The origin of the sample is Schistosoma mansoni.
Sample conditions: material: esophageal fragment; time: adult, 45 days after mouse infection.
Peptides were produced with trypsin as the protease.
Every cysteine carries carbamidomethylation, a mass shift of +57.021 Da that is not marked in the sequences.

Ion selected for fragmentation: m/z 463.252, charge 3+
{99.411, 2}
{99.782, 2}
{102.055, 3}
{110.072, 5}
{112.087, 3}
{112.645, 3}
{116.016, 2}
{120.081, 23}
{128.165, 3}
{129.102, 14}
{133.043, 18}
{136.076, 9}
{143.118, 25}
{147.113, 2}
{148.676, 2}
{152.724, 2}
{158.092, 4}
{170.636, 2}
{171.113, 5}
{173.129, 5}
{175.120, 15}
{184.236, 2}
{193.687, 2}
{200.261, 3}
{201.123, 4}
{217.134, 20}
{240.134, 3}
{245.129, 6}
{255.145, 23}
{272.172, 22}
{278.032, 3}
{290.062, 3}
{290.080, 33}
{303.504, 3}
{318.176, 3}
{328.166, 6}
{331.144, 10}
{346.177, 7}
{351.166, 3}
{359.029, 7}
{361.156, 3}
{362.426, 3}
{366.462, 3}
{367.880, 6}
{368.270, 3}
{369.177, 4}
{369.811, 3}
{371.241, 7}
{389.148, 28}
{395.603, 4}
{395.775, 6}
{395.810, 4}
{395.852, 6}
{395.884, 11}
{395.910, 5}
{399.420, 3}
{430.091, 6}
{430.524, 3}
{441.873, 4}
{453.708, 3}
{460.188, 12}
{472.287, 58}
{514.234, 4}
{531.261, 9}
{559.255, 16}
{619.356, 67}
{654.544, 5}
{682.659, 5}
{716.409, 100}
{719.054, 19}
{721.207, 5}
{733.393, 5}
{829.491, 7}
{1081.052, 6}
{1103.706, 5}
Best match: GLCEVIPFTVPR, probability 0.99
Mods: only the fixed ones
Theoretical neutral mass: 1386.7330 Da
Explained intensity: 71%
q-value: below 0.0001
Protein match: Coronin (A0A3Q0KCF9)
Precursor neutral mass: 1386.734 Da
Matched peaks: 175.12 (y1), 272.17 (y2), 371.24 (y3), 472.29 (y4), 619.36 (y5), 716.41 (y6), 829.49 (y7), 171.11 (b2), 331.14 (b3), 460.19 (b4), 559.26 (b5), 158.09 (y1-NH3), 255.15 (y2-NH3), 143.12 (a2), 531.26 (a5), 173.13 (internal-TV-CO), 201.12 (internal-TV), 217.13 (internal-PF-CO), 245.13 (internal-PF), 290.08 (internal-CE), 328.17 (internal-PFT-H2O), 346.18 (internal-PFT), 389.15 (internal-CEV), 102.06 (immonium E), 112.09 (immonium R-NH3), 120.08 (immonium F), 133.04 (immonium C(cam))